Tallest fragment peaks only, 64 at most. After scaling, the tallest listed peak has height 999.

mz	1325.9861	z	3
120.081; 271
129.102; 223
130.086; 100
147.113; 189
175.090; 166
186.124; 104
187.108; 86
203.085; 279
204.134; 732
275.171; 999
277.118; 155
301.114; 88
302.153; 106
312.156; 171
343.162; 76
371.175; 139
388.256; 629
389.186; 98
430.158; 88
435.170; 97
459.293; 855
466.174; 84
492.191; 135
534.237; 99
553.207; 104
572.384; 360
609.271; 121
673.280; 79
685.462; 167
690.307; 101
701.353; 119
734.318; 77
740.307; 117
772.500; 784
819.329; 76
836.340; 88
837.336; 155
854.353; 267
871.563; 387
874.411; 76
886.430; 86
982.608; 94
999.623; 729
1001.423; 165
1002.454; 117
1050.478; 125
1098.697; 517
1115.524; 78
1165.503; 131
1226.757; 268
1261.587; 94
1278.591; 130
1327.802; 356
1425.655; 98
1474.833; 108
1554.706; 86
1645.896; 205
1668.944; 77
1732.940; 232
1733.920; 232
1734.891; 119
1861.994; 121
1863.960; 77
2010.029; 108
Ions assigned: 147.113 (y1 +K) | 204.134 (y2 +G) | 275.171 (y3 +A) | 388.256 (y4 +L) | 459.293 (y5 +A) | 572.384 (y6 +L) | 685.462 (y7 +L) | 772.500 (y8 +S) | 871.563 (y9 +V) | 999.623 (y10 +Q) | 1098.697 (y11 +V) | 1226.757 (y12 +Q) | 1327.802 (y13 +T) | 1474.833 (y14 +M(+15.99)) | 1645.896 (y16 +GN) | 1732.940 (y17 +S) | 203.085 (b2 +AM) | 302.153 (b3 +V) | 389.186 (b4 +S) | 609.271 (b6 +YG) | 740.307 (b7 +M) | 854.353 (b8 +N) | 1050.478 (b10 +PV) | 1165.503 (b11 +D) | 1278.591 (b12 +L) | 1425.655 (b13 +F) | 1554.706 (b14 +E) | 129.102 (y1-H2O) | 130.086 (y1-NH3) | 186.124 (y2-H2O) | 187.108 (y2-NH3) | 371.175 (b4-H2O) | 534.237 (b5-H2O) | 836.340 (b8-H2O) | 837.336 (b8-NH3) | 175.090 (a2) | 277.118 (int FE) | 301.114 (int AND) | 312.156 (int PVD) | 343.162 (int NDL) | 430.158 (int EAND) | 466.174 (int YGMN) | 701.353 (int PVDLFE) | 120.081 (F immonium)
Candidate: AMVSYGMNPVDLFEANDLFESGNM(+15.99)TQVQVSLLALAGK
Assignment confidence: strong, 90%
Molecular formula: C174H275N43O57S3
Error: +6.6 ppm
Share of listed intensity explained: 84%
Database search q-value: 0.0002
Measured neutral mass: 3974.936 Da
Order taken from the database: A1-M2, Y5-G6, P9-V10, A15-E20, G22-N23

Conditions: Conditions of this sample: strain: H9c2. Digestion enzyme: trypsin. Ions fragmented via HCD.